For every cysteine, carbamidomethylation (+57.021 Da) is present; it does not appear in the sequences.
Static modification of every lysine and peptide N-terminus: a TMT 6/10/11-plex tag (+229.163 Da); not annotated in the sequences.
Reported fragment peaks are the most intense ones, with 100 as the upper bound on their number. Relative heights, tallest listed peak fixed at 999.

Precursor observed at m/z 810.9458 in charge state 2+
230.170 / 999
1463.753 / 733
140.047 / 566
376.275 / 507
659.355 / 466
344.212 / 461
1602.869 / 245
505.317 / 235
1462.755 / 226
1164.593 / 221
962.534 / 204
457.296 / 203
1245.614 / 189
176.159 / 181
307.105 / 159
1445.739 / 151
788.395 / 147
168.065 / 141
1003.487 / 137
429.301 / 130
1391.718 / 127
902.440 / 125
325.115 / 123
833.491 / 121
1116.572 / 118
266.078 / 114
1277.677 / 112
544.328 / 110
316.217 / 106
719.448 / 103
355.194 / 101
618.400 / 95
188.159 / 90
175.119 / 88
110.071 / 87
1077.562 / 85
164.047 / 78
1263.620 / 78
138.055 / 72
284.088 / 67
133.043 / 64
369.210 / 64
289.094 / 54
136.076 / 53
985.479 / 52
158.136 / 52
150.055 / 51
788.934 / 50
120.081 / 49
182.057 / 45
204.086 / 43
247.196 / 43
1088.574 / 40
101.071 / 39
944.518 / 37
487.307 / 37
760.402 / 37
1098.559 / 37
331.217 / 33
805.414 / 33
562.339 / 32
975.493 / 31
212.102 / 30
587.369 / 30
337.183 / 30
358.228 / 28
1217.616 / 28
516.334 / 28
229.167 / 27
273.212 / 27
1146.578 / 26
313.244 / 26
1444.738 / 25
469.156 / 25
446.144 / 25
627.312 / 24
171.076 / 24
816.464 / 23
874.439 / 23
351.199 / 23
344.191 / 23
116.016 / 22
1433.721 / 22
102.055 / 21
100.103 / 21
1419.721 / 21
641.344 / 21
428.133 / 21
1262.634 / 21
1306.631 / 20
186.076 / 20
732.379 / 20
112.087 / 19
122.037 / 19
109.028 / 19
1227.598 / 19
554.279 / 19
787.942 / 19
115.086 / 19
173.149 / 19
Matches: {"NLSDENTLEK": "firm"}
Modified residues: only the fixed ones | Intensity explained: 53% | Protein: Ubiquitin-associated domain-containing protein 1 (NEMVEDRAFT_v1g246357, A7SNE0) | Position in protein: 69-78 | Taxon: Nematostella vectensis | Precursor neutral mass: 1619.877 Da
Fragment ions: {"imm(E)": 102.055, "cleaved tag": 230.170, "a_1": 316.217, "b_1": 344.212, "y_1": 376.275, "a_2": 429.301, "b_2": 457.296, "y_2-H2O": 487.307, "y_2": 505.317, "a_3": 516.334, "b_3": 544.328, "y_3": 618.400, "b_4-H2O": 641.344, "b_4": 659.355, "y_4": 719.448, "a_5": 760.402, "b_5": 788.395, "y_5-NH3": 816.464, "y_5": 833.491, "a_6": 874.439, "b_6": 902.440, "y_6-H2O": 944.518, "y_6": 962.534, "a_7": 975.493, "b_7-H2O": 985.479, "b_7": 1003.487, "y_7": 1077.562, "a_8": 1088.574, "b_8-H2O": 1098.559, "b_8": 1116.572, "y_8-H2O": 1146.578, "y_8": 1164.593, "a_9": 1217.616, "b_9-H2O": 1227.598, "b_9": 1245.614, "y_9": 1277.677}

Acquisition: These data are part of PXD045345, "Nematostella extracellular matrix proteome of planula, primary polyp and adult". Material from Nematostella vectensis was analysed. The sample: material: decellularized mesoglea (extracellular matrix). Peptides were generated by digestion with trypsin. Instrument: Q Exactive.